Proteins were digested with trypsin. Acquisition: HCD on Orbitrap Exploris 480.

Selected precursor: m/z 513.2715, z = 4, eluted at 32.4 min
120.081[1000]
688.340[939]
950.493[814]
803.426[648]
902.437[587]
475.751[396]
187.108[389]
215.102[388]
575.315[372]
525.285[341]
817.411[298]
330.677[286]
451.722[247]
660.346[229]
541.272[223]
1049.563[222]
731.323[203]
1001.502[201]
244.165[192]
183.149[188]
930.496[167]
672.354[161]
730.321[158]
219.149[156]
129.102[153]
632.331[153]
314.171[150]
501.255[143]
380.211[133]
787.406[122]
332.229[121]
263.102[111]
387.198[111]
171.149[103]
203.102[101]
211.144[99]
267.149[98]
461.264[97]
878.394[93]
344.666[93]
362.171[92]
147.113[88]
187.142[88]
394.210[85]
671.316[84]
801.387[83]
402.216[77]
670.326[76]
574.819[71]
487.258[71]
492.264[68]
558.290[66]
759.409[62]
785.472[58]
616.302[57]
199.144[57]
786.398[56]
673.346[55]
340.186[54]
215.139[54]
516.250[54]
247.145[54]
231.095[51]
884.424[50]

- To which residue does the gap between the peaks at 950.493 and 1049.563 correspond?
  A gap of 99.070 fits valine (V), residue mass 99.068.

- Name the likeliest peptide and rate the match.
  TERPGFVDVVFDINEGKK - confident

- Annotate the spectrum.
  imm(F) 120.081 | y(1)-H2O 129.102 | y(1) 147.113 | int VV-CO 171.149 | int VD-CO 187.108 | int VV 199.144 | a(2) 203.102 | int VD 215.102 | int FV-CO 219.149 | b(2) 231.095 | int FV 247.145 | int FD 263.102 | int VDV 314.171 | y(3) 332.229 | int FVD 362.171 | b(3) 387.198 | b(7)^2 394.210 | y(7)^2 402.216 | b(8)^2 451.722 | y(8)^2 475.751 | b(9)^2 501.255 | y(9)^2 525.285 | b(5) 541.272 | y(5)-NH3 558.290 | y(10)^2 574.819 | y(5) 575.315 | y(11)^2 632.331 | a(6) 660.346 | b(6)-H2O 670.326 | b(6)-NH3 671.316 | y(12)-NH3^2 673.346 | b(6) 688.340 | a(7) 759.409 | y(7)-NH3 786.398 | b(7) 787.406 | y(7) 803.426 | b(8)-H2O 884.424 | b(8) 902.437 | y(8) 950.493 | b(9) 1001.502 | y(9) 1049.563

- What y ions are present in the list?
  y1, y3, y5, y7, y8, y9, y10 and y11.